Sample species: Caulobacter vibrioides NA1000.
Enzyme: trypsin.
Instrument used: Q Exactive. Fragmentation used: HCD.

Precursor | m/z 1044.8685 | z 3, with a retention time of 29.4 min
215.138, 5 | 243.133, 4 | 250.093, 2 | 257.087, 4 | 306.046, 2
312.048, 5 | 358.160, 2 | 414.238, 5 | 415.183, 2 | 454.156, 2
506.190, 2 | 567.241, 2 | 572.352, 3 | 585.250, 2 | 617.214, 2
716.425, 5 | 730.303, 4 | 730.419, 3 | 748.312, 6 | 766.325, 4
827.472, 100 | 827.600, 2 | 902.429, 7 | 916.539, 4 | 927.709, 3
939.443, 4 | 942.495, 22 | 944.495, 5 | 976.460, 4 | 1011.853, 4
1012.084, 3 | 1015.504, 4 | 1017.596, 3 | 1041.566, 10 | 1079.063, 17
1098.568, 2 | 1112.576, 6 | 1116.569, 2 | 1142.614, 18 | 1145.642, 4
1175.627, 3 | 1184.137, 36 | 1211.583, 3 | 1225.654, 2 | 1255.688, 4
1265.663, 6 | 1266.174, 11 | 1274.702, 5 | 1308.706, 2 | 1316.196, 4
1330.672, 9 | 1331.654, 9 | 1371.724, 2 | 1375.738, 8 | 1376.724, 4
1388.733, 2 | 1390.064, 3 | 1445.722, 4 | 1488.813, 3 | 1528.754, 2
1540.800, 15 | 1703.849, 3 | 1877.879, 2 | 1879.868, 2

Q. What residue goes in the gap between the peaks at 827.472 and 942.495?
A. Spacing 115.023 -> aspartate (D), residue mass 115.027.

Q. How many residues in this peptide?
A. Residues: 30.

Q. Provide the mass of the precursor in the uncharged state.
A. Taking the proton mass 1.00728 off the m/z and then multiplying by 3 gives 3131.584 Da.

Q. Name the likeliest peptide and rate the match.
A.
1) LEDGSTYPIPGRLEFSDITVDPGTGAVGLR	secure

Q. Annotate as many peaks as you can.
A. 215.138 a2 | 243.133 b2 | 358.160 b3 | 414.238 y9 2+ | 415.183 b4 | 572.352 y6 | 585.250 b6-H2O | 730.419 y8 | 748.312 b7-H2O | 766.325 b7 | 827.472 y9 | 939.443 b17 2+ | 942.495 y10 | 976.460 b9 | 1041.566 y11 | 1079.063 y21 2+ | 1142.614 y12 | 1175.627 y23-NH3 2+ | 1184.137 y23 2+ | 1255.688 y13 | 1265.663 y24 2+ | 1266.174 y24 2+ isotope | 1316.196 y25 2+ | 1445.722 y28 2+ | 1528.754 b14 | 1877.879 b17